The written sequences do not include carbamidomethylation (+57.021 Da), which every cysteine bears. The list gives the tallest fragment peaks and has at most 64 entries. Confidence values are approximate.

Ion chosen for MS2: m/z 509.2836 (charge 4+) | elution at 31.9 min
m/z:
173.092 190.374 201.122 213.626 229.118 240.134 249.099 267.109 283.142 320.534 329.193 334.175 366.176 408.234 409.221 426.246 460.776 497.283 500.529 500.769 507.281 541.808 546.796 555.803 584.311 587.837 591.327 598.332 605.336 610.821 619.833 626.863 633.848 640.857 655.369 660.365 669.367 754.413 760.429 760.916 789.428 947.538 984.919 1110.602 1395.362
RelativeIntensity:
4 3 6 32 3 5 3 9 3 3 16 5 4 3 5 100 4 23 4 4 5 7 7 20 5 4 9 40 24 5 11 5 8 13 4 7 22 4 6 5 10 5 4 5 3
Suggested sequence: EHVSKPVVAYVAGVTAPPGR - confident, 99%
Molecular formula: C92H148N26O26
Calculated monoisotopic mass: 2033.1058 Da
Error: -0.3 ppm
Explained intensity: 77%
Backbone bonds with an ion: 11 of 19
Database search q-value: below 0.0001
Neutral mass: 2033.105 Da
Residues the ladder does not order: E1-H2, S4-A9, P18-R20
Marked peaks: 173.092 int(TA), 201.122 int(VT), 213.626 y4++, 249.099 b2-H2O+, 267.109 b2+, 329.193 y3+, 334.175 int(VAY), 366.176 b3+, 408.234 y4-H2O+, 409.221 y4-NH3+, 426.246 y4+, 497.283 y5+, 546.796 b10-H2O++, 555.803 b10++, 598.332 y6+, 605.336 b11++, 640.857 b12++, 660.365 b13-H2O++, 669.367 b13++, 754.413 y8+, 760.429 b15-H2O++, 760.916 b15-NH3++, 947.538 b9+, 1110.602 b10+

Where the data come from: Sampled organism(s): Ferrimicrobium acidiphilum DSM 19497. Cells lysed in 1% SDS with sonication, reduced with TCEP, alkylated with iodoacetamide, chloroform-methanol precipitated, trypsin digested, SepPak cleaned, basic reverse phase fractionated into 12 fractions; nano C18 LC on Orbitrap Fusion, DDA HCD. Recorded for this sample: strain: DSM 19497; material: cells. Protein digestion was performed with trypsin. The instrument was Orbitrap Fusion, and the fragmentation method was HCD.